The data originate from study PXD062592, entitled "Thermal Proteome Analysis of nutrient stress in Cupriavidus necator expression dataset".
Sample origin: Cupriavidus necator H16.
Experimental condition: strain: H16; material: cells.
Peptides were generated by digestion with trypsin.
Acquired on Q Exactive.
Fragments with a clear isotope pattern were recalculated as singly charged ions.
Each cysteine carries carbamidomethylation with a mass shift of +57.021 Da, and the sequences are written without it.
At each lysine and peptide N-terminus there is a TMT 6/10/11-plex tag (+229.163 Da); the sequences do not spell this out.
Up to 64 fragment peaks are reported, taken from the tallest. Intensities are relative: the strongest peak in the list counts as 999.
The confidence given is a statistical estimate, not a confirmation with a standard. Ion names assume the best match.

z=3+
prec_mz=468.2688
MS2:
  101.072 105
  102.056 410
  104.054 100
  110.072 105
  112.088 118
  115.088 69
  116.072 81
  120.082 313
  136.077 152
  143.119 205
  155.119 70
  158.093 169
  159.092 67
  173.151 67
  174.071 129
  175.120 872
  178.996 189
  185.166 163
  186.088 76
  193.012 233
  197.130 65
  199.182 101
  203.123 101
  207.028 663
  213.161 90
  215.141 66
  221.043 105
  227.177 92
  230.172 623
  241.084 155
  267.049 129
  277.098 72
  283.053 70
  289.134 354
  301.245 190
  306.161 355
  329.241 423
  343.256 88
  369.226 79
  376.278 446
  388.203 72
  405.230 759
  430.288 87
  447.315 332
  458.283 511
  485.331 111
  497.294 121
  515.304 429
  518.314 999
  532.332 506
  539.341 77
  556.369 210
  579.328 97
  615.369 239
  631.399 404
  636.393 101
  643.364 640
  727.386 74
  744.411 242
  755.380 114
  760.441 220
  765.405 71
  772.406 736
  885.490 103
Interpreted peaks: immonium Q = 101.072, immonium E = 102.056, immonium M = 104.054, immonium R-NH3 = 112.088, y(1)-NH3 = 158.093, y(1) = 175.120, internal-LV-CO = 185.166, internal-GQ = 186.088, internal-LL-CO = 199.182, internal-LV = 213.161, internal-LL = 227.177, whole tag = 230.172, y(2)-NH3 = 289.134, a(1) = 301.245, y(2) = 306.161, b(1) = 329.241, y(3)-NH3 = 388.203, y(3) = 405.230, a(2) = 430.288, b(2) = 458.283, b(3)-H2O = 497.294, b(3) = 515.304, y(4) = 518.314, a(4) = 615.369, y(5) = 631.399, b(4) = 643.364, a(5) = 744.411, b(5)-NH3 = 755.380, y(6) = 760.441, b(5) = 772.406, b(6) = 885.490
Putative peptide: VEGQELLVMR
Est. probability: 99%
Modified residues: only the fixed ones | Formula: C58[13C]4H108N15[15N]O18S | Precursor error: -0.5 ppm | Explained intensity: 65% | Cleavages seen: 9 of 9 | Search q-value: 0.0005 | From protein: Co-chaperonin GroES (groES, Q0KDR8) | Protein positions: 77-86 | Organism: Cupriavidus necator | Residues the ladder does not order: none